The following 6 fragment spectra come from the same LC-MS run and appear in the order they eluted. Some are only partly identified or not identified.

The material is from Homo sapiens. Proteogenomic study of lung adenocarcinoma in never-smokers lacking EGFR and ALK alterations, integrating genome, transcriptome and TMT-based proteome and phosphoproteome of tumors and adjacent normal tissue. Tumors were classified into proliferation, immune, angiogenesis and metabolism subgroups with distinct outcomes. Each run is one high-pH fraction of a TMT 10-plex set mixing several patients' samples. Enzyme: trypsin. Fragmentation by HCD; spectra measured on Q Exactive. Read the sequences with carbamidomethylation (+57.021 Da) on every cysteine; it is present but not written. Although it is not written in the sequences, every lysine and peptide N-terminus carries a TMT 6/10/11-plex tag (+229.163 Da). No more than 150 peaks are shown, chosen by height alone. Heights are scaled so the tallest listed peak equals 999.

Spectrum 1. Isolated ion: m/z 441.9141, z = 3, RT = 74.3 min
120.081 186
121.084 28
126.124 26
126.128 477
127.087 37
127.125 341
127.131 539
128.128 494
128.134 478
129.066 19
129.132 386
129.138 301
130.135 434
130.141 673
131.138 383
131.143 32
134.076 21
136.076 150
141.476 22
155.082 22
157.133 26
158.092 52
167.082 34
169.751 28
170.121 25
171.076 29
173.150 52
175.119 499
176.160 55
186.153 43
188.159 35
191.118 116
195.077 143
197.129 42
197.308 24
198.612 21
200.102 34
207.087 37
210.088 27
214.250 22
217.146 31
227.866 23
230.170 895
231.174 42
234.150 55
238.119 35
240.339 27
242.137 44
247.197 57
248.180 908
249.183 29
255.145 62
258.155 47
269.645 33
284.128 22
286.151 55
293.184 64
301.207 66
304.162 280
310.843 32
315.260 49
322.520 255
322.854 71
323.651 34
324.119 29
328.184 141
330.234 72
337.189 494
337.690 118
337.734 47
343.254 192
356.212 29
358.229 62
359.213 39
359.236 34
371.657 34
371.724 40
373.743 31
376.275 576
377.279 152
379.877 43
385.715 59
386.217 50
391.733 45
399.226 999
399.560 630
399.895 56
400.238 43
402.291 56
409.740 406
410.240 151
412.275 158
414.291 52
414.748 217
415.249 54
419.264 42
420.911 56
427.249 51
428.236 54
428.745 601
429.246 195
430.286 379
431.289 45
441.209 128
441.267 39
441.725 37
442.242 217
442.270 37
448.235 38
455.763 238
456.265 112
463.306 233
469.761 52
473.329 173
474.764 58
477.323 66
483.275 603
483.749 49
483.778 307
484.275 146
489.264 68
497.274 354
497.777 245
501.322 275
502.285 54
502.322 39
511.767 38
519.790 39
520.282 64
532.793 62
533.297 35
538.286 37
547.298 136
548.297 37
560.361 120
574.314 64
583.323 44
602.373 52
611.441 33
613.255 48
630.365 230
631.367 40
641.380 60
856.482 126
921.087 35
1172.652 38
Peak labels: no ion series assigned
Possible identities: unknown

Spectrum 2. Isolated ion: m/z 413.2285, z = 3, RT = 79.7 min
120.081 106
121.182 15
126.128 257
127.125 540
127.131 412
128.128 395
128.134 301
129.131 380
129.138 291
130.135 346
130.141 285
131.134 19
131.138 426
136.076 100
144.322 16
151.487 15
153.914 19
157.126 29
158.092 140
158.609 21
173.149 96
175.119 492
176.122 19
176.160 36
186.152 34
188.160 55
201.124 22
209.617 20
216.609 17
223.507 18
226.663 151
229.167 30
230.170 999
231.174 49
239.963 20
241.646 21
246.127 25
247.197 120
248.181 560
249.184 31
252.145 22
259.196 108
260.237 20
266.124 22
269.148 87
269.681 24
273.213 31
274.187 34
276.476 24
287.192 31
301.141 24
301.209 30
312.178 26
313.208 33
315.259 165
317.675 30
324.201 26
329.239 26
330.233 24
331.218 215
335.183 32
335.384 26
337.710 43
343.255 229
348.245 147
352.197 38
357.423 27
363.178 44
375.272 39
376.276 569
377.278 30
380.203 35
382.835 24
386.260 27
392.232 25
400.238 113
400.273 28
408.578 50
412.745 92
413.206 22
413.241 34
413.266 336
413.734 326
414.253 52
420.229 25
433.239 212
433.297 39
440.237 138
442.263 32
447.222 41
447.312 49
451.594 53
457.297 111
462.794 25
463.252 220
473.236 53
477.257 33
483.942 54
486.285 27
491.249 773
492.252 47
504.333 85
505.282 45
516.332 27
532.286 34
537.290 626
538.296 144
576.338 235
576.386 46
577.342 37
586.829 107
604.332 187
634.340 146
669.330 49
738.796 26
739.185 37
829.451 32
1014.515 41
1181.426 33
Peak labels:
* 230.170 = whole tag
* 491.249 = b2
* 537.290 = y5
* 127.125 = reporter
* 175.119 = y1
* 131.138 = reporter
* 127.131 = reporter
* 128.128 = reporter
* 129.131 = reporter
* 130.135 = reporter
* 128.134 = reporter
* 129.138 = reporter
* 130.141 = reporter
* 126.128 = reporter
* 576.338 = a3
* 463.252 = a2
* 331.218 = b1
* 604.332 = b3
* 634.340 = y6
* 538.296 = y5 13C
* 158.092 = y1-NH3
* 440.237 = y4
* 269.148 = y5^2
* 473.236 = b2-H2O
* 231.174 = whole tag 13C
* 492.252 = b2 13C
* 363.178 = int(PGAH)
* 577.342 = a3 13C
* 532.286 = b8^2
* 317.675 = y6^2
* 312.178 = y2
* 266.124 = int(GAH)
* 176.122 = y1 13C
* 131.134 = reporter
Possible identities:
1. TCLPPGAHR (good)
Molecular formula: C50[13C]4H89N16[15N]O14S
Precursor mass error: +2.9 ppm
Intensity explained: 59%
Protein match: Probable aminopeptidase NPEPL1 (NPEPL1, Q8NDH3)
Species: Homo sapiens

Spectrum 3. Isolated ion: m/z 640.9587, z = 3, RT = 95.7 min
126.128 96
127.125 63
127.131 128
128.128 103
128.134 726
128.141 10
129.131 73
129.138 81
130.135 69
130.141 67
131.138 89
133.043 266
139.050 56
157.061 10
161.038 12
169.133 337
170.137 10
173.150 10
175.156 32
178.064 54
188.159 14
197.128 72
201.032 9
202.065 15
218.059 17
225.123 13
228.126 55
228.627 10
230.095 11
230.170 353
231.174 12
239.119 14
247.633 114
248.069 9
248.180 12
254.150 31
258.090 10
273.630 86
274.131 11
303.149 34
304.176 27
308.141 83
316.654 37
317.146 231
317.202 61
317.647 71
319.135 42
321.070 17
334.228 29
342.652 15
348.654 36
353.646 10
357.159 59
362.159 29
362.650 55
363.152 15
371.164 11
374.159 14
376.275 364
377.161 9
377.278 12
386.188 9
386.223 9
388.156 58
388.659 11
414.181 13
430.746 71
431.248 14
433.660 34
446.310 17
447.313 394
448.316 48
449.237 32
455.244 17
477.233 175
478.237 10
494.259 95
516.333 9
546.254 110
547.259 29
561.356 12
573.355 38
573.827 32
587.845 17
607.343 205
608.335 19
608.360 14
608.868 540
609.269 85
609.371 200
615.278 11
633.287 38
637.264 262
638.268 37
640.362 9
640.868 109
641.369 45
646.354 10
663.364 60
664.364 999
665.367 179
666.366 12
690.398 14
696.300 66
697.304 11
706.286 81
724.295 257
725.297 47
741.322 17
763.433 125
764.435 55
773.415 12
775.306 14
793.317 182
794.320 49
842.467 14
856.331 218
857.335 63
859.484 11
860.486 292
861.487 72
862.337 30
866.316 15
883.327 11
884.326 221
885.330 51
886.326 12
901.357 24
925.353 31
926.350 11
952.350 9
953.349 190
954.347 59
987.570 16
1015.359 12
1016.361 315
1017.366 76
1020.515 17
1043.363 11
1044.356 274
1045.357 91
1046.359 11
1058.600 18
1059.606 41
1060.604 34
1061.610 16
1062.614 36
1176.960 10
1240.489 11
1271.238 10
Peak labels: no ion series assigned
Possible identities: no confident match

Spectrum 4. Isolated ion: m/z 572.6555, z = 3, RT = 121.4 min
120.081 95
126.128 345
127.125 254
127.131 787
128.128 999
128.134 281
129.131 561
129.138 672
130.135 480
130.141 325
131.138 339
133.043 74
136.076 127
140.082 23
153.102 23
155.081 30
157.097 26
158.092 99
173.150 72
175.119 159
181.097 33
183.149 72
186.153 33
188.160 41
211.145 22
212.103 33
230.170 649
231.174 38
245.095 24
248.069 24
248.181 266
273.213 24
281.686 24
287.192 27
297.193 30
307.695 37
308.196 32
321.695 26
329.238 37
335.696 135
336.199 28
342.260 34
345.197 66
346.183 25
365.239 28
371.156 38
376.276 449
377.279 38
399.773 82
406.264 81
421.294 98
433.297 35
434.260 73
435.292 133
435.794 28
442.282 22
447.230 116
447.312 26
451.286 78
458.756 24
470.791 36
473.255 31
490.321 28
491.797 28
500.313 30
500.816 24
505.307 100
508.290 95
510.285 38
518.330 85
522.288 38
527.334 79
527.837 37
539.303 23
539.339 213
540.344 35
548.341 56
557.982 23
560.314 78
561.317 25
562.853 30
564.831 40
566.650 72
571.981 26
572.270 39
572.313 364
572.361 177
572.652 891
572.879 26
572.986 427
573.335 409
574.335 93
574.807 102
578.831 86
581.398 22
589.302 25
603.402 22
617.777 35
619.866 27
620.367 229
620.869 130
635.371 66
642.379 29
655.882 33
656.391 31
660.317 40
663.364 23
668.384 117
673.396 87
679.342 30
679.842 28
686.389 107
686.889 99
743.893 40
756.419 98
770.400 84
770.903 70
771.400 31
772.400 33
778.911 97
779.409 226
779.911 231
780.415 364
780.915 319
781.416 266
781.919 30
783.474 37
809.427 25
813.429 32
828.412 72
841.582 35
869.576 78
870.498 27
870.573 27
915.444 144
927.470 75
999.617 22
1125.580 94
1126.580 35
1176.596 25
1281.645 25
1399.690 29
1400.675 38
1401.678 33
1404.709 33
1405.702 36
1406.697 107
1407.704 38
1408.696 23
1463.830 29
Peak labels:
* 128.128 = reporter
* 127.131 = reporter
* 129.138 = reporter
* 230.170 = whole tag
* 129.131 = reporter
* 130.135 = reporter
* 126.128 = reporter
* 131.138 = reporter
* 130.141 = reporter
* 128.134 = reporter
* 127.125 = reporter
* 175.119 = y1
* 447.230 = y5
* 686.389 = y13^2
* 686.889 = y13^2 13C
* 158.092 = y1-NH3
* 673.396 = y7
* 578.831 = b8^2
* 560.314 = y6
* 927.470 = b6-NH3
* 566.650 = precursor-H2O^3
* 635.371 = b9^2
* 345.197 = b1
* 231.174 = whole tag 13C
* 522.288 = b7^2
* 813.429 = b5-NH3
* 561.317 = y6 13C
* 346.183 = y4
Possible identities:
1. DLSRENVLITGGGR (fair)

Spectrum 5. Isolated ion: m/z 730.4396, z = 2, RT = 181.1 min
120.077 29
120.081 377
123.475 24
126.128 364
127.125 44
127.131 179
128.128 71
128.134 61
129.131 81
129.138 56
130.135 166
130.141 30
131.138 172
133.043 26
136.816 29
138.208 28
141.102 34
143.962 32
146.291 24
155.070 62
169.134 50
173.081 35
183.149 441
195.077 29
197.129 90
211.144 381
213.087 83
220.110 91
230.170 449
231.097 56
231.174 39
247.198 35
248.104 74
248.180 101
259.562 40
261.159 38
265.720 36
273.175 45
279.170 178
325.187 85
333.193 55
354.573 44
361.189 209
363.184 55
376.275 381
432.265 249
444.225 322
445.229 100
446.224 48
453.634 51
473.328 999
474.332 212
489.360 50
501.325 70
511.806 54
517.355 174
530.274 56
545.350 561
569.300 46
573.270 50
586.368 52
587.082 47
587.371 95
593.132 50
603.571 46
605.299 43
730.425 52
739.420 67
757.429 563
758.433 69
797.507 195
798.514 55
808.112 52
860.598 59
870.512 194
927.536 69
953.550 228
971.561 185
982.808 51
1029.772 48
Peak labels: no ion series assigned
Possible identities: not identified

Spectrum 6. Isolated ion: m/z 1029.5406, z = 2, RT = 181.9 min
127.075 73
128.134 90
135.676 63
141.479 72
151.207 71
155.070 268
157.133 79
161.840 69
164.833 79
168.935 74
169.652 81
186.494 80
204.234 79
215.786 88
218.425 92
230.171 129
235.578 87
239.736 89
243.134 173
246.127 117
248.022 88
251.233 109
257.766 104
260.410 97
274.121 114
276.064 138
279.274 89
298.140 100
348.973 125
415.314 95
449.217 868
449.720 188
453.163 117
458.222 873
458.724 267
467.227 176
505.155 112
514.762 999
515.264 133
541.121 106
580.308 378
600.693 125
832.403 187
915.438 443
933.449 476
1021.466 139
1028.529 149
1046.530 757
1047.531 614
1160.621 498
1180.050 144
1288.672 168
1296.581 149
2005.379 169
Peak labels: no ion series assigned
Possible identities: no reliable match